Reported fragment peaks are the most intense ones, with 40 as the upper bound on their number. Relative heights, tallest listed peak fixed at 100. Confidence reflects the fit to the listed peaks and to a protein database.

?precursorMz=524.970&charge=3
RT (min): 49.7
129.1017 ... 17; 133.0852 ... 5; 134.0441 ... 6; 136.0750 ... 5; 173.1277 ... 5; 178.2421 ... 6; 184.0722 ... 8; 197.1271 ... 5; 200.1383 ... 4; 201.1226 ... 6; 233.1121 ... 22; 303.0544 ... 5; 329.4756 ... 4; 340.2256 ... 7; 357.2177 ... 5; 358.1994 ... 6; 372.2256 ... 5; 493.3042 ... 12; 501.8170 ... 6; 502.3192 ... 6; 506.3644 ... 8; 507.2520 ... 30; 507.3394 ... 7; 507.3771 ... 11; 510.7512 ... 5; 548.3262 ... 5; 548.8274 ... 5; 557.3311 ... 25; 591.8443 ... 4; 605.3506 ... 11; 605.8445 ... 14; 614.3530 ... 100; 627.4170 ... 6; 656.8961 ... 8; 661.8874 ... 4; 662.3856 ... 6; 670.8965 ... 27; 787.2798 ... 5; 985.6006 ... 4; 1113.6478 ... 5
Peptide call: KTGKLVSLSAQNLVD (prob. 0.90)
Chemical formula: C68H121N19O23
Monoisotopic mass: 1571.8883 Da
Source protein: Cathepsin S (CTSS, P25774)
Species: Homo sapiens
Order not fixed by the main ion series: K1-V6, S7-A10
Explained peaks:
  134.0441 y1
  233.1121 y2
  627.4170 b6
  985.6006 b10
  493.3042 b10^2+
  1113.6478 b11
  557.3311 b11^2+
  614.3530 b12^2+
  670.8965 b13^2+
  548.3262 b11-H2O^2+
  605.3506 b12-H2O^2+
  605.8445 b12-NH3^2+
  661.8874 b13-H2O^2+
  662.3856 b13-NH3^2+
  173.1277 internal SL-CO
  201.1226 internal SL
  548.8274 b11-H2O^2+ 13C

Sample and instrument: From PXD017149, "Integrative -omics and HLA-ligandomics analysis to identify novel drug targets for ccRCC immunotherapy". Taxon: Homo sapiens. Recorded for this sample: material: tumor tissue; clinical group: clear cell renal cell carcinoma; extract: HLA class II peptides (Tü39 and L243 immunoprecipitation). The peptides under study were measured in the absence of a protease digestion step. Instrument: LTQ Orbitrap (fragmentation by HCD).